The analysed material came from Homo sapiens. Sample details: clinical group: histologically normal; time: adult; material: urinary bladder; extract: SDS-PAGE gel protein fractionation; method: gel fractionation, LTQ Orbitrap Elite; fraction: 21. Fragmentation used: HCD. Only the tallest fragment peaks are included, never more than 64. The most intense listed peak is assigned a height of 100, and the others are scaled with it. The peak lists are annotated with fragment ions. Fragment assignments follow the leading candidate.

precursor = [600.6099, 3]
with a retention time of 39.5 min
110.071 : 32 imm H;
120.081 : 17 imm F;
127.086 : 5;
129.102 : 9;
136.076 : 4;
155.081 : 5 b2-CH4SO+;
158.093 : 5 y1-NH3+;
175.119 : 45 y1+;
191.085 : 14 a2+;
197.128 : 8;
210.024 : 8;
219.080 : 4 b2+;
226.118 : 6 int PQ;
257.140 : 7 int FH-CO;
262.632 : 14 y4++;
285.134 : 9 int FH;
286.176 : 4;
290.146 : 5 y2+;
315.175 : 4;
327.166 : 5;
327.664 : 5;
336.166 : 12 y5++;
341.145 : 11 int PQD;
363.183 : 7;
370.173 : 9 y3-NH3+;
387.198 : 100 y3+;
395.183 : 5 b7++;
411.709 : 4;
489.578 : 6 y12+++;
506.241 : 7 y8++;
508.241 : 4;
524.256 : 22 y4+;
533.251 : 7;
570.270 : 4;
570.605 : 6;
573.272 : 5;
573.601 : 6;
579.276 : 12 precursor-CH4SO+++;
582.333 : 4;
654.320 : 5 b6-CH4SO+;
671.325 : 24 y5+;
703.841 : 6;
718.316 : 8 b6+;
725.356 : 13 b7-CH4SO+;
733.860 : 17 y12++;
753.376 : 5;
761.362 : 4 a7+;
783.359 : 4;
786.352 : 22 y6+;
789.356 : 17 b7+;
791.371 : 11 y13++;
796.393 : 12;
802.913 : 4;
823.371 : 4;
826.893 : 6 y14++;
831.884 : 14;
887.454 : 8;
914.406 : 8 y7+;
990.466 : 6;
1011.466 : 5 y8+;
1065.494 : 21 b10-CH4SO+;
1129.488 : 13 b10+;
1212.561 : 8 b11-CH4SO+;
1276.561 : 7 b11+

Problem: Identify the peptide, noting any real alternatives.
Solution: M[Oxidation]ADIRDAPQDFHPDR (firm)